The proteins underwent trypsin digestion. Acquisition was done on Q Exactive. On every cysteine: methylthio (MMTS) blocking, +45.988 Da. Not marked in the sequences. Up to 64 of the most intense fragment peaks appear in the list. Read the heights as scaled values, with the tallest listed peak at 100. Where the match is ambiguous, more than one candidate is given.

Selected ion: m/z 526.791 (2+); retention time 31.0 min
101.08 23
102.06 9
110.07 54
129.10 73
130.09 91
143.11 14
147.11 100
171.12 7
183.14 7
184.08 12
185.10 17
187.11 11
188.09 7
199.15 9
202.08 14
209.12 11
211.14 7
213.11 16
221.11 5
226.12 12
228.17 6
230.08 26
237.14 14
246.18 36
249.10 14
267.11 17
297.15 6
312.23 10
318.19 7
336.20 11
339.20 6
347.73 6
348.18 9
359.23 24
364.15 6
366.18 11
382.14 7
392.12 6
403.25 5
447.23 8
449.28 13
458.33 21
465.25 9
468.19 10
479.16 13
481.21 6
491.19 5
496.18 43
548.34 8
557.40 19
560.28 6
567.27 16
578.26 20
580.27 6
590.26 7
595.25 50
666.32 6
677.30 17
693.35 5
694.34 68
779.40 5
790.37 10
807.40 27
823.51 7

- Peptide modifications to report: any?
  Modifications to report: none.

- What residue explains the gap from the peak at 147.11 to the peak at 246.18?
  A residue mass of 99.07, that of valine (V), matches the observed gap of 99.07.

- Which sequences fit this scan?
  {"NDEHVVLVK": "99%"}

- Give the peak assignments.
  147.11 → y1
130.09 → y1-NH3
129.10 → y1-H2O
110.07 → Imm-H
595.25 → b5
496.18 → b4
246.18 → y2
807.40 → b7
230.08 → b2
458.33 → y4
557.40 → y5
267.11 → int. EH
202.08 → a2
249.10 → int. EH-H2O
237.14 → int. HV
366.18 → int. EHV
336.20 → int. HVV
790.37 → b7-NH3
312.23 → int. VVL
199.15 → int. VV
465.25 → int. EHVV
823.51 → y7
382.14 → int. DEH
228.17 → y2-H2O
347.73 → y6++
779.40 → a7
403.25 → y7-H2O++

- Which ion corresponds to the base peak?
  The signal at m/z 147.11 is annotated y1: the last residue (K), charge 1+.